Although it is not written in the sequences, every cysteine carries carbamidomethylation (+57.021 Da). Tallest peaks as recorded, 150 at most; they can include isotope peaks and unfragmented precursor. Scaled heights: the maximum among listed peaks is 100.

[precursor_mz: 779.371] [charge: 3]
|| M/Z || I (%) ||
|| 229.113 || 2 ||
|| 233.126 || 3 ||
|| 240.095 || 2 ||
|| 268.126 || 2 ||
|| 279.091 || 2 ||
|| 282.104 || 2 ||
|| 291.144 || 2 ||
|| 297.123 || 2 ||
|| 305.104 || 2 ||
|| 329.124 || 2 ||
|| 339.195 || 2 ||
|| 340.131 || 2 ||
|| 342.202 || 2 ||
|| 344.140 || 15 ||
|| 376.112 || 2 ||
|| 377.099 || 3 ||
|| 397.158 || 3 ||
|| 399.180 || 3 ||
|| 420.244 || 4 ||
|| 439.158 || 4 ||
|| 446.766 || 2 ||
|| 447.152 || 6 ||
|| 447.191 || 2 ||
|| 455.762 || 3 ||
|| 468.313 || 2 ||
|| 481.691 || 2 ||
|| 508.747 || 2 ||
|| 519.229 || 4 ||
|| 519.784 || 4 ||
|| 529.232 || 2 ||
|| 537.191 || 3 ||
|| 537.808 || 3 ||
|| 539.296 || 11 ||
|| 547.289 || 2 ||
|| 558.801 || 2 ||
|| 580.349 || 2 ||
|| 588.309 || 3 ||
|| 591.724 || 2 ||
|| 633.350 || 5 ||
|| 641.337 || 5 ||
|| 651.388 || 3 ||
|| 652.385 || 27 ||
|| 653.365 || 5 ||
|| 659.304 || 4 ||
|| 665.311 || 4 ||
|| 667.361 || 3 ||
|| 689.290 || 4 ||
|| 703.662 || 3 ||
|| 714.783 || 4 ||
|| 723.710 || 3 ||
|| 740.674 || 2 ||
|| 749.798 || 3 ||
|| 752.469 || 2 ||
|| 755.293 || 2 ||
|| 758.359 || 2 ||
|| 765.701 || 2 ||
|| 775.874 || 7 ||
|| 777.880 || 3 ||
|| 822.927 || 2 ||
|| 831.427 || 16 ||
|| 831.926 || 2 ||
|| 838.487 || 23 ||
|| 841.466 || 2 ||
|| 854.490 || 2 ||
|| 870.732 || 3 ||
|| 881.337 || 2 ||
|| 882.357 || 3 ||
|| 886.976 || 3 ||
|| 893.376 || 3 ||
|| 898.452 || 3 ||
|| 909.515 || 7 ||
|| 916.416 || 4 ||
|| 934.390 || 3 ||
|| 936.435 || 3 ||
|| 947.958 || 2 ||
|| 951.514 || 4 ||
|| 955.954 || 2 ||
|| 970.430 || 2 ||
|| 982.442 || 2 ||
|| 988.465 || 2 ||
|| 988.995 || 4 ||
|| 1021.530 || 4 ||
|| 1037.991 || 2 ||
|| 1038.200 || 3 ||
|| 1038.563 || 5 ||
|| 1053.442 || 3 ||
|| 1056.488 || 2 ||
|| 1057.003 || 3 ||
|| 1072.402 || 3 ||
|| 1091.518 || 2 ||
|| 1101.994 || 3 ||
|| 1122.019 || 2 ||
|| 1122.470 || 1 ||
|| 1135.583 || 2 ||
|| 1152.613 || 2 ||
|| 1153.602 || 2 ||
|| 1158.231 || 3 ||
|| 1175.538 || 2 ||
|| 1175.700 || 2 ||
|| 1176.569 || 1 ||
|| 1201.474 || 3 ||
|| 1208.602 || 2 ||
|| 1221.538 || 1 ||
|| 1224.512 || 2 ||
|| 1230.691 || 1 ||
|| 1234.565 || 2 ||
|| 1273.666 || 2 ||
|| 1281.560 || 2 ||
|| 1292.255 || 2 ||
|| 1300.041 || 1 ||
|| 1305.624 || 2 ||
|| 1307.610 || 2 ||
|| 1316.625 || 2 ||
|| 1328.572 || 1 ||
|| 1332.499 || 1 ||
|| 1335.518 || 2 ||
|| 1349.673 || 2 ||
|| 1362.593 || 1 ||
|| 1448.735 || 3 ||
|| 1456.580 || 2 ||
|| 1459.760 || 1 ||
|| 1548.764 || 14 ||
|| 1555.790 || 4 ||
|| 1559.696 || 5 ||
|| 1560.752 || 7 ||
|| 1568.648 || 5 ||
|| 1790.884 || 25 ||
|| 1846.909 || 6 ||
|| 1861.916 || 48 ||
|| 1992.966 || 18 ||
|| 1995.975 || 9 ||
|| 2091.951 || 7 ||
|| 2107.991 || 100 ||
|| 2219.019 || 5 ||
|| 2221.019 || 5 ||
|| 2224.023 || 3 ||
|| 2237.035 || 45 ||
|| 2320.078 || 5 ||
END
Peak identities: no assignments
First choice: unidentified

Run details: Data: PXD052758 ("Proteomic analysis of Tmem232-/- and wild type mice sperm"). Species: Mus musculus. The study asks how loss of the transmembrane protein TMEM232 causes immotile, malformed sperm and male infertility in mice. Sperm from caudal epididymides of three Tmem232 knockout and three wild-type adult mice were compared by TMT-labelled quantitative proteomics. Recorded for this sample: material: sperm from caudal epididymis; time: 8 weeks old; multiplexed genotypes: Tmem232 knockout and wild type. Digestion of the proteins employed trypsin. Mass spectrometer used: timsTOF Pro. Note that fragments of known charge are reported as if singly charged.